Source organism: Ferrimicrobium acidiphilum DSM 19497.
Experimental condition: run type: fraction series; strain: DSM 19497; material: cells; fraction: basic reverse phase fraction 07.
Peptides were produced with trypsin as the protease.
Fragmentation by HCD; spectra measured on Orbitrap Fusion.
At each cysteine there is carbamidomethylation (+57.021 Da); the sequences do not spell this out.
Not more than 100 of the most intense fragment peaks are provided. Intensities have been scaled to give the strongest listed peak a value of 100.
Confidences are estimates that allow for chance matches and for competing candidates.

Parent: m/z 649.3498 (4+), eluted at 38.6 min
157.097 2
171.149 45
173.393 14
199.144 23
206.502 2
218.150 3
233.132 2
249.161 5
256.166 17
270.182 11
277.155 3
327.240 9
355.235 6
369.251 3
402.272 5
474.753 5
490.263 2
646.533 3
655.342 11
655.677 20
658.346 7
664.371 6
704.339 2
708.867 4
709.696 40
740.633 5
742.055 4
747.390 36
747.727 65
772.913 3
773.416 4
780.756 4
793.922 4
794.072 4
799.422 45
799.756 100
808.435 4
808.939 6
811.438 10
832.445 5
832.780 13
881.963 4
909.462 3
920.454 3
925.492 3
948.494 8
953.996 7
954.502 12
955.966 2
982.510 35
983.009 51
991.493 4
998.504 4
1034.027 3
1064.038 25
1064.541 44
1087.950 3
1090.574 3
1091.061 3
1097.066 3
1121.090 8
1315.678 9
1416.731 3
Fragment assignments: internal-VG = 157.10, a2 = 171.15, b2 = 199.14, y2 = 218.15, internal-IY-CO = 249.16, b3 = 256.17, internal-GVI = 270.18, internal-IY = 277.16, a4 = 327.24, b4 = 355.24, internal-VGVI = 369.25, y4 = 402.27, y8^2 = 474.75, y19^3 = 655.34, y19^3 M+1 = 655.68, y12^2 = 658.35, y6 = 664.37, y13^2 = 708.87, y20^3 = 709.70, y21^3 = 747.39, y21^3 M+1 = 747.73, y14^2 = 772.91, y14^2 M+1 = 773.42, y23^3 = 799.42, y23^3 M+1 = 799.76, y15^2 = 808.44, y15^2 M+1 = 808.94, y7 = 811.44, y16^2 = 881.96, y17^2 = 925.49, y8 = 948.49, y18^2 = 954.00, y18^2 M+1 = 954.50, y19^2 = 982.51, y19^2 M+1 = 983.01, y20^2 = 1064.04, y20^2 M+1 = 1064.54, b21^2 = 1097.07, y12 = 1315.68, y13 = 1416.73
First choice: VVGVIYGGSFAKTPAAQHFFDALAK, confident, 99%
PTMs: none; Elemental formula: C123H184N30O32; Matched intensity: 88%; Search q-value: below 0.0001; Peptide ends: one end was not made by the enzyme; Order not shown by the fragments: P14-Q17, F20-D21, A22-L23, A24-K25